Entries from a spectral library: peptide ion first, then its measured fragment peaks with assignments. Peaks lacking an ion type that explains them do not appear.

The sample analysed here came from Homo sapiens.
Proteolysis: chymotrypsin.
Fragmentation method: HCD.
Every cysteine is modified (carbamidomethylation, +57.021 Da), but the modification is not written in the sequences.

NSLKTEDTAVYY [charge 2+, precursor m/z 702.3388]
(136.076,100%) immonium Y
(182.081,14%) y1+
(201.123,11%) internal SL
(235.144,4%) internal VY-CO
(263.139,7%) internal VY
(315.166,5%) b3+
(345.145,45%) y2+
(436.213,5%) b8-H2O++
(471.730,6%) b9-H2O++
(544.309,4%) b5+
(673.355,4%) b6+
(788.381,4%) b7+
(789.380,4%) b7+ M+1
(871.419,9%) b8-H2O+
(889.427,6%) b8+
(942.452,10%) b9-H2O+
(960.464,33%) b9+
(1031.534,4%) a10+
(1041.523,10%) b10-H2O+
(1059.532,24%) b10+
Estimated probability: 0.99

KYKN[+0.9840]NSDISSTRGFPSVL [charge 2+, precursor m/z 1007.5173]
(284.161,22%) internal PSV
(292.165,17%) b2+
(415.255,50%) y4+
(420.261,20%) b3+
(517.278,31%) b4-H2O+
(535.287,27%) b4+
(800.392,34%) b14++
(851.388,36%) b7+
(861.936,92%) y16++
(932.969,17%) b17-H2O++
(933.455,18%) b17-NH3++
(941.967,49%) b17++
(943.466,43%) y17++
(963.528,24%) y9+
(964.475,22%) b8+
(998.511,54%) precursor-H2O++
(999.008,98%) precursor-NH3++
(1050.555,76%) y10+
(1163.641,77%) y11+
(1278.667,36%) y12+
(1365.699,30%) y13+
(1395.681,15%) b12+
(1479.740,100%) y14+
(1577.748,14%) y15-NH3+
(1594.767,93%) y15+
(1599.777,35%) b14+
(1722.861,20%) y16+
(1885.926,17%) y17+
Estimated probability: 0.98

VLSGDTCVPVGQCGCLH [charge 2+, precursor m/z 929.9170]
(156.077,3%) y1+
(185.165,7%) a2+
(201.123,1%) internal LS
(213.160,4%) b2+
(260.088,2%) internal SGD
(262.085,2%) internal TC
(300.192,1%) b3+
(361.135,3%) internal SGDT
(361.154,2%) internal TCV
(373.172,2%) internal LSGD
(429.192,1%) y3+
(472.240,3%) b5+
(486.213,3%) y4+
(555.277,2%) b6-H2O+
(573.287,2%) b6+
(646.243,6%) y5+
(705.323,1%) a7+
(715.307,3%) b7-H2O+
(733.318,6%) b7+
(757.275,1%) y6-NH3+
(774.302,1%) y6+
(804.392,1%) a8+
(814.376,3%) b8-H2O+
(831.323,20%) y7+
(832.386,4%) b8+
(1010.422,4%) y9-NH3+
(1027.444,100%) y9+
(1126.512,10%) y10+
(1269.518,1%) y11-NH3+
(1286.542,6%) y11+
(1387.588,4%) y12+
(1502.614,2%) y13+
(1559.637,2%) y14+
(1646.668,4%) y15+
Estimated probability: 0.99

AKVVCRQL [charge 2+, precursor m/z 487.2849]
(132.102,7%) y1+
(183.113,11%) b2-NH3+
(200.140,36%) b2+
(281.197,8%) b3-H2O+
(299.208,14%) b3+
(451.767,12%) y7++
(576.293,23%) y4+
(675.362,66%) y5+
(696.405,10%) b6-H2O+
(714.415,77%) b6+
(774.430,100%) y6+
Estimated probability: 0.99